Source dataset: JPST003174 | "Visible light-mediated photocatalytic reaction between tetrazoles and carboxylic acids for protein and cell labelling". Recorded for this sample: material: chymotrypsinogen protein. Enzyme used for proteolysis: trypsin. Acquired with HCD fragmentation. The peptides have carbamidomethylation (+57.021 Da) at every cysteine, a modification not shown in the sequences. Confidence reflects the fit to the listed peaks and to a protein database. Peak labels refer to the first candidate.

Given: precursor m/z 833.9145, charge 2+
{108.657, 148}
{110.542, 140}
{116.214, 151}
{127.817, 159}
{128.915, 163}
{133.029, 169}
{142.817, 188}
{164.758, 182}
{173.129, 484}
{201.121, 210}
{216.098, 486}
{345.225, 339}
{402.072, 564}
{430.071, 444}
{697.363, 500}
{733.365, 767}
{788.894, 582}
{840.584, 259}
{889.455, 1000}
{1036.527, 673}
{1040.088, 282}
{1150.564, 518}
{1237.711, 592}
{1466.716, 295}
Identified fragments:
* 173.129 = a2
* 201.121 = b2
* 216.098 = internal TN
* 345.225 = y3
* 733.365 = y6
* 889.455 = y8
* 1036.527 = y9
* 1150.564 = y10
* 1466.716 = y13
Suggested sequence: SITNTNFGVCLDLGR (high, 90%)
Modifications: only the fixed ones
Calculated monoisotopic mass: 1665.8145 Da
Mass error: -0.0 ppm
Explained intensity: 51%
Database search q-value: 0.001
Source protein: Colipase (CLPS, A0JNQ7)
Residues: 95-109
Precursor neutral mass: 1665.814 Da
Peptide ends: one end was not made by the enzyme
Stretches of unproven order: S1-I2, T3-T5, G8-V9, C10-D12, L13-R15